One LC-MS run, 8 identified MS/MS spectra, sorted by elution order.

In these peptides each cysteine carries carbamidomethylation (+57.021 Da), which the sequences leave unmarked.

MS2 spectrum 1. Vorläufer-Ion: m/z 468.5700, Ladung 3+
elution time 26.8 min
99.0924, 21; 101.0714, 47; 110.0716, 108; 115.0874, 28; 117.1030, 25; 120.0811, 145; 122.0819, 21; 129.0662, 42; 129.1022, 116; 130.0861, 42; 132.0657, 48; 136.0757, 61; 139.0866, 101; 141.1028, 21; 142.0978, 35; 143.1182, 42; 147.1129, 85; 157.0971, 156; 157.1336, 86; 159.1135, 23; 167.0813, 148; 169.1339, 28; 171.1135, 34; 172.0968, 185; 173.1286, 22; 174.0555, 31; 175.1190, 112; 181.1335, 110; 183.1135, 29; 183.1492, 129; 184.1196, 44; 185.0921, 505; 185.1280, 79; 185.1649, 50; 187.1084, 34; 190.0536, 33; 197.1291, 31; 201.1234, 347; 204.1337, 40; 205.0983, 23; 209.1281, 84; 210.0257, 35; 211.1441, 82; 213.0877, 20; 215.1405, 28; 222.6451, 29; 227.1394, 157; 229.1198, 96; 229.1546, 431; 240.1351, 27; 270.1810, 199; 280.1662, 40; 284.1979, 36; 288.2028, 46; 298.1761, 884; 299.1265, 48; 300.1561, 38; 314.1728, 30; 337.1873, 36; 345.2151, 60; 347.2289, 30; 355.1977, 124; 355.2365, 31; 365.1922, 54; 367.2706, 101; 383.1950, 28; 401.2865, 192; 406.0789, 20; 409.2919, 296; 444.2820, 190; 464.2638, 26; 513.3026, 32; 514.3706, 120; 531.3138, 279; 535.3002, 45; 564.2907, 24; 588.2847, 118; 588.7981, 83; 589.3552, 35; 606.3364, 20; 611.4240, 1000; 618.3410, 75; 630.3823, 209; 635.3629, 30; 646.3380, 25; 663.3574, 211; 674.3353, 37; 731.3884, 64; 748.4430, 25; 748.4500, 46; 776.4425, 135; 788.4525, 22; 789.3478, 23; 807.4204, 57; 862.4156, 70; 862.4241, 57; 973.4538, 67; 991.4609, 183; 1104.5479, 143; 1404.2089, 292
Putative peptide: DLALEMANRGEGK 90%
Annotation: 201.1234 = a2; 991.4609 = y9; 1104.5479 = y10; 588.2847 = y11++; 129.1022 = y1-H2O; 229.1198 = b2; 147.1129 = y1; 973.4538 = y9-H2O; 731.3884 = y7; 862.4241 = y8; 130.0861 = y1-NH3; 204.1337 = y2; 300.1561 = b3; 187.1084 = y2-NH3

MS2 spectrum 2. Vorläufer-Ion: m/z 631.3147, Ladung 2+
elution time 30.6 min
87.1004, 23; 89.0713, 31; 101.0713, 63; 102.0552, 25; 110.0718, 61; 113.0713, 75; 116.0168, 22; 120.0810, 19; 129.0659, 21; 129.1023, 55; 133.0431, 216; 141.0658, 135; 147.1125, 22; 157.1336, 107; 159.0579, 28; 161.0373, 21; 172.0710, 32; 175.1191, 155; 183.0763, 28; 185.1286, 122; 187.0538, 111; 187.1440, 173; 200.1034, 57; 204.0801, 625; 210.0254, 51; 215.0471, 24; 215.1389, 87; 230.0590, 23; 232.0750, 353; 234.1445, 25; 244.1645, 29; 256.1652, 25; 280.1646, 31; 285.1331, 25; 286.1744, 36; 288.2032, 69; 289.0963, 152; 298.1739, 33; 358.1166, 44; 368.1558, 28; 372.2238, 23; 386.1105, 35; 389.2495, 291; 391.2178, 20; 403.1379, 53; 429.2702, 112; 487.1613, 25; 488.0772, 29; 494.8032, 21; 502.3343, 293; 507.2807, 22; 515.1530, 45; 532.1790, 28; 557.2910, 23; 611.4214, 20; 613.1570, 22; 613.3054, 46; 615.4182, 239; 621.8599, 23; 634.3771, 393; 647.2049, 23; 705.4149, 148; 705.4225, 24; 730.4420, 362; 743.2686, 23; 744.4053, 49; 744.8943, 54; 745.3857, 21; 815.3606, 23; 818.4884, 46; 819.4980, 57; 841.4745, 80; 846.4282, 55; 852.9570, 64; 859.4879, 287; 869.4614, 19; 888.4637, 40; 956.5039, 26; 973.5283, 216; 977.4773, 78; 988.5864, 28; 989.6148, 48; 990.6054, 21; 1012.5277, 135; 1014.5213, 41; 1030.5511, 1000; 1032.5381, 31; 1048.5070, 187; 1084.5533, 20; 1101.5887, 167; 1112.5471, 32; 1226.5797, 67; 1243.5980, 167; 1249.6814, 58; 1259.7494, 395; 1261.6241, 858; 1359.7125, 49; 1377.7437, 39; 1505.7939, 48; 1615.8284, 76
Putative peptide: CAGNEDIITLR 99%
Annotation: 1030.5511 = y9; 1261.6241 = parent; 204.0801 = a2; 730.4420 = y6; 232.0750 = b2; 502.3343 = y4; 389.2495 = y3; 859.4879 = y7; 615.4182 = y5; 973.5283 = y8; 133.0431 = a1; 187.1440 = IT-CO internal; 1101.5887 = y10; 175.1191 = y1; 289.0963 = b3; 215.1389 = IT internal; 841.4745 = y7-H2O; 288.2032 = y2; 101.0713 = AG-CO internal; 403.1379 = b4; 515.1530 = b5-NH3; 386.1105 = b4-NH3; 172.0710 = GN internal; 532.1790 = b5; 956.5039 = y8-NH3; 102.0552 = imm. E; 743.2686 = b7-NH3; 647.2049 = b6; 372.2238 = y3-NH3; 129.0659 = AG internal; 1084.5533 = y10-NH3

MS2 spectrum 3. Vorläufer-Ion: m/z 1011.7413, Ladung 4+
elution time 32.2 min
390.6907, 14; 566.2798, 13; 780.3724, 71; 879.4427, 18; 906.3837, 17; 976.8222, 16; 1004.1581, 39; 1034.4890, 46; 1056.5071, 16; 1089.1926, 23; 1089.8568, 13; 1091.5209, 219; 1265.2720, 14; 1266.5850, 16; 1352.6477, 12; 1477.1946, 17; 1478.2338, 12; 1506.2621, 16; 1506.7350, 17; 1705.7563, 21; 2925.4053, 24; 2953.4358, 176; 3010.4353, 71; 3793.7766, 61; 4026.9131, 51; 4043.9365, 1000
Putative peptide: HLESFYEKPPPGLIKEDETKPEDCIPDVPGNEHAR 90%
Annotation: 4043.9365 = parent; 1091.5209 = y10; 2953.4358 = b25; 3010.4353 = y27; 780.3724 = y7; 3793.7766 = y33; 1034.4890 = b8; 1004.1581 = y27+++; 1705.7563 = y15; 879.4427 = y8; 906.3837 = b7; 1477.1946 = b25++; 1266.5850 = y22-NH3++; 390.6907 = y7++; 1265.2720 = y33+++; 566.2798 = b9++; 1089.8568 = y29+++

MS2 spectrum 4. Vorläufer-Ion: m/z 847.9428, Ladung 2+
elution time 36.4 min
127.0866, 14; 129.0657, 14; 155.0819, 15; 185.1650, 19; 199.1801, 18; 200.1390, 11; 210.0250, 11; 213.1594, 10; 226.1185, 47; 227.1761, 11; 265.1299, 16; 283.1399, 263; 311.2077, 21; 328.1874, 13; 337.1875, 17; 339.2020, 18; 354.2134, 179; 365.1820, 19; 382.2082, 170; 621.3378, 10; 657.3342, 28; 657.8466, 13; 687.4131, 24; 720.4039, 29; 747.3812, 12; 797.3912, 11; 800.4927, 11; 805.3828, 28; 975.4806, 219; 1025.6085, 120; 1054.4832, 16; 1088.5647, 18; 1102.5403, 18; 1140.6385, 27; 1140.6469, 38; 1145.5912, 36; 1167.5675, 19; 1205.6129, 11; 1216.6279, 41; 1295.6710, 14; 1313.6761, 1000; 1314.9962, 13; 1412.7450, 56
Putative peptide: GPQVPAGLPMTEEQLK 99%
Annotation: 1313.6761 = y12; 283.1399 = b3; 975.4806 = y8; 354.2134 = a4; 382.2082 = b4; 1412.7450 = y13; 226.1185 = PQ internal; 1216.6279 = y11; 1145.5912 = y10; 720.4039 = b8; 365.1820 = b4-NH3; 339.2020 = PAGL internal; 1088.5647 = y9; 265.1299 = b3-H2O; 155.0819 = b2; 129.0657 = AG internal; 127.0866 = a2; 1295.6710 = y12-H2O; 747.3812 = y6

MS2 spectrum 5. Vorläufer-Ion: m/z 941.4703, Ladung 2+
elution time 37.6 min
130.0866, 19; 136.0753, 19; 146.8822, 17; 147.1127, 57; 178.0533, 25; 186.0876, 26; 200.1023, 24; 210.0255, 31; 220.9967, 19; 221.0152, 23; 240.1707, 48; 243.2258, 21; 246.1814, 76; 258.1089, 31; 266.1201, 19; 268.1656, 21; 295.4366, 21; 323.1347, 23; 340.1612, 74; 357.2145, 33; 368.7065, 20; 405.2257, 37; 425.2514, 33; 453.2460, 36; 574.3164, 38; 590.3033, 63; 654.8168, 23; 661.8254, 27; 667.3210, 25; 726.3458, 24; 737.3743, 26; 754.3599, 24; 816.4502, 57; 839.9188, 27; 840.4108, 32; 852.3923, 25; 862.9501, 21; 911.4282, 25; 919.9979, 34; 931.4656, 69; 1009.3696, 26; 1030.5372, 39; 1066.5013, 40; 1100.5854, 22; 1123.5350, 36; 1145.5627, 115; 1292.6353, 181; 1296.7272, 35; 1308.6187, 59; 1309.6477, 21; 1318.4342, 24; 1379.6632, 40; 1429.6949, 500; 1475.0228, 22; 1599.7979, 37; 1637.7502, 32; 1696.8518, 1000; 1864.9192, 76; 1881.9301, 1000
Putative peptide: ANPGIHFDVDLEAQEVK 99%
Annotation: 1696.8518 = y15; 1881.9301 = parent; 1429.6949 = y12; 1292.6353 = y11; 1145.5627 = y10; 246.1814 = y2; 340.1612 = b4; 931.4656 = y8; 590.3033 = b6; 1308.6187 = b12; 147.1127 = y1; 816.4502 = y7; 1379.6632 = b13; 1066.5013 = b10; 1030.5372 = y9; 574.3164 = y5; 1599.7979 = y14; 405.2257 = PGIH internal; 453.2460 = b5; 357.2145 = y3-H2O; 425.2514 = a5; 840.4108 = y15-NH3++; 258.1089 = QE internal; 839.9188 = y15-H2O++; 186.0876 = b2; 737.3743 = b7; 667.3210 = PGIHFD internal; 852.3923 = b8; 200.1023 = AQ internal; 754.3599 = b14++; 323.1347 = b4-NH3; 654.8168 = b12++; 268.1656 = PGI internal; 130.0866 = y1-NH3

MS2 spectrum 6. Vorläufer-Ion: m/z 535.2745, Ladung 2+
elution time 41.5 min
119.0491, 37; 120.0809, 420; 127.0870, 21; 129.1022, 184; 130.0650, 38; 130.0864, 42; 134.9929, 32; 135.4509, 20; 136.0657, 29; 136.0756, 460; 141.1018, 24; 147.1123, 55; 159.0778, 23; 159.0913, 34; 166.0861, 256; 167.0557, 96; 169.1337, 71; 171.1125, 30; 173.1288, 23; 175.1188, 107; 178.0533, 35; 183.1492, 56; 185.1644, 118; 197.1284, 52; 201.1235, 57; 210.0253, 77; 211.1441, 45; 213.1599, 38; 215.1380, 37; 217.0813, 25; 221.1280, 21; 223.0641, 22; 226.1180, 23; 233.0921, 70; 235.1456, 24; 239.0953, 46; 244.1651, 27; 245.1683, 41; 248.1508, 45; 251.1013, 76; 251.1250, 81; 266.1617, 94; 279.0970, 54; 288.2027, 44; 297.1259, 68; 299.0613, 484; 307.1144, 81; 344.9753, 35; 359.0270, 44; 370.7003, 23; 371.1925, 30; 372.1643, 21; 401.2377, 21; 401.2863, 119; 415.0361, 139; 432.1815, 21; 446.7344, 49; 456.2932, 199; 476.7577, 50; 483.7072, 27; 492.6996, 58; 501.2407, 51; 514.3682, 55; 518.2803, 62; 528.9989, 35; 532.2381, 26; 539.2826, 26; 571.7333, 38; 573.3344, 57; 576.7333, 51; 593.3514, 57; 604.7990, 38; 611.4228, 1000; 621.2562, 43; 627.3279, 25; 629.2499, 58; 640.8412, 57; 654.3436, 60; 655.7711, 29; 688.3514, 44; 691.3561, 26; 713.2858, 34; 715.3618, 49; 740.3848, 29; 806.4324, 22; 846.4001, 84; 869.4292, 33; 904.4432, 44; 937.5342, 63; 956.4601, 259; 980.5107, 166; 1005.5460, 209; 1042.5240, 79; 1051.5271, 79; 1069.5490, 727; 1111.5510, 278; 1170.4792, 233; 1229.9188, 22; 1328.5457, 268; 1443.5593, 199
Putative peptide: ISEM[+15.9949]HPALR 90%
Annotation: 1069.5490 = parent; 956.4601 = y8; 456.2932 = y4; 175.1188 = y1; 201.1235 = b2; 593.3514 = y5; 288.2027 = y2; 869.4292 = y7; 740.3848 = y6; 370.7003 = y6++; 173.1288 = a2

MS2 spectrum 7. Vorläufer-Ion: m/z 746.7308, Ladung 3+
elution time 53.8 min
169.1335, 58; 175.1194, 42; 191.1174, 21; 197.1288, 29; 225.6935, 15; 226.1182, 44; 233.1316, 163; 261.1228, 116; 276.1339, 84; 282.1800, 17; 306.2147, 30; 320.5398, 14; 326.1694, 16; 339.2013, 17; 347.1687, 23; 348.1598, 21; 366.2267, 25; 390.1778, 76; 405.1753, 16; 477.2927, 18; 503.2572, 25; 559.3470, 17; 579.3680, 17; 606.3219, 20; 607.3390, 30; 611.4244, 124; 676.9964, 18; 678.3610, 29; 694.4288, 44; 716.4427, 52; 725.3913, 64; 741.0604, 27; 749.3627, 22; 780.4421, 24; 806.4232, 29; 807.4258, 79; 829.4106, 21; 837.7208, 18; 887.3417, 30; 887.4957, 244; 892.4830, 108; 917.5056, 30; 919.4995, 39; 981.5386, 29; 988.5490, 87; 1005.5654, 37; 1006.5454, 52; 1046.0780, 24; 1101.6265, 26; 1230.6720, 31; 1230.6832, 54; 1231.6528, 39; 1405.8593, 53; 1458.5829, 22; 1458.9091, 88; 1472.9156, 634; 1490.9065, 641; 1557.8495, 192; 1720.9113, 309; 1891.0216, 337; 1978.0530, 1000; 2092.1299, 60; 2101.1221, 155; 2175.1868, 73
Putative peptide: M[+15.9949]LSGLYGVLRPLDLMQPYR 90%
Annotation: 1978.0530 = y17; 1891.0216 = y16; 1720.9113 = y14; 1557.8495 = y13; 233.1316 = a2; 261.1228 = b2; 807.4258 = y6; 725.3913 = parent-CH4SO+++; 175.1194 = y1; 917.5056 = y15++; 197.1288 = b2-CH4SO; 741.0604 = parent-NH3+++; 1046.0780 = y18++; 348.1598 = b3; 405.1753 = b4; 326.1694 = PLD internal

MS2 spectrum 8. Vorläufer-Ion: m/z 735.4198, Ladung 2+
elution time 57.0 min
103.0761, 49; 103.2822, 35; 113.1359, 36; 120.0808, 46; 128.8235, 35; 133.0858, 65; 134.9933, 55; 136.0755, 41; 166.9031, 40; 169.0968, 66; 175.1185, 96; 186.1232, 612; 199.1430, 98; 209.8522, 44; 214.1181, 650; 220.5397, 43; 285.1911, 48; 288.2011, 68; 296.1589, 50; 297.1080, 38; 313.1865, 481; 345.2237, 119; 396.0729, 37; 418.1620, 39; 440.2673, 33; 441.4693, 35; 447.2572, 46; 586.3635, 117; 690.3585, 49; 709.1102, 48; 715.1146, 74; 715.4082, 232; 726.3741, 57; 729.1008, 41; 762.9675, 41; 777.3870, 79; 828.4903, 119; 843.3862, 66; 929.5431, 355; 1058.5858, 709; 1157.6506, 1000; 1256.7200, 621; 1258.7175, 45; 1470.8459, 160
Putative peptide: NVVVETLEQLGIR 99%
Annotation: 1157.6506 = y10; 1058.5858 = y9; 214.1181 = b2; 1256.7200 = y11; 186.1232 = a2; 313.1865 = b3; 929.5431 = y8; 715.4082 = y6; 828.4903 = y7; 345.2237 = y3; 586.3635 = y5; 199.1430 = VV internal; 175.1185 = y1; 288.2011 = y2; 296.1589 = b3-NH3; 285.1911 = a3

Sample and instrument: Affinity-purification mass spectrometry was used to map physical interactions between 26 SARS-CoV-2 proteins, used as baits, and human host proteins in cultured human cells, to find druggable host factors. Tagged SARS-CoV-2 proteins expressed in human cells, affinity purified with interacting host proteins, digested and analysed by LC-MS/MS on a Q Exactive Plus; results processed with MaxQuant. Digest: trypsin. The instrument in this experiment was Q Exactive Plus.